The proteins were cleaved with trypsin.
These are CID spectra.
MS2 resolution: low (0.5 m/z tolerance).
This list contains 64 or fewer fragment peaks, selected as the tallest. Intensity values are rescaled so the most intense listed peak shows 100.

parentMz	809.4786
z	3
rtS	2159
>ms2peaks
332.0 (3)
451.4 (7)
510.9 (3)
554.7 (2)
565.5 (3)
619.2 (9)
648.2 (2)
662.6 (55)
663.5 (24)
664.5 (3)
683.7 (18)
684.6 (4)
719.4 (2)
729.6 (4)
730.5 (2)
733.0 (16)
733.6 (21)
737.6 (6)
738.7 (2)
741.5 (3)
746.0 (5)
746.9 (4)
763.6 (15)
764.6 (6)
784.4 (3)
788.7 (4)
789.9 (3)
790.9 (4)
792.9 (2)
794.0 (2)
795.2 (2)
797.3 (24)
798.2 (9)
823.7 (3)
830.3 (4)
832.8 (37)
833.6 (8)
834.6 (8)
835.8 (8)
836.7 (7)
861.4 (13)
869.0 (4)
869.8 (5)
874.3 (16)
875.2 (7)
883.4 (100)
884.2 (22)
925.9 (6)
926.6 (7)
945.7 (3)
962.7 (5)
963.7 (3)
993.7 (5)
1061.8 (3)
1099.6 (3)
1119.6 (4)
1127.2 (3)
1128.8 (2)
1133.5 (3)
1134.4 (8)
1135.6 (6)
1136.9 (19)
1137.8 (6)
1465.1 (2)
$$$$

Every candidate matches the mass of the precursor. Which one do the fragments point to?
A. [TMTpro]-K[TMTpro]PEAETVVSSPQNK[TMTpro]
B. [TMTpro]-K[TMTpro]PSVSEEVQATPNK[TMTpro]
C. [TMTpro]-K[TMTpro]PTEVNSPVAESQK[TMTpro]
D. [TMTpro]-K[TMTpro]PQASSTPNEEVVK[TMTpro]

The answer is [TMTpro]-K[TMTpro]PSVSEEVQATPNK[TMTpro], option B.

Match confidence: 99%
Peak labels: 883.4 b11++ | 662.6 y3 | 832.8 b10++ | 797.3 y12++ or b9++ | 663.5 y3 M+1 | 683.7 b7++ | 733.0 b8++ | 874.3 b11-H2O++ | 763.6 y4 | 619.2 b6++ | 451.4 y1 | 764.6 y4 M+1 | 737.6 b1 | 962.7 y6 | 1061.8 y7 | 565.5 y2 | 945.7 y6-NH3 | 963.7 y6 M+1 | 510.9 b4++ | 738.7 b1 M+1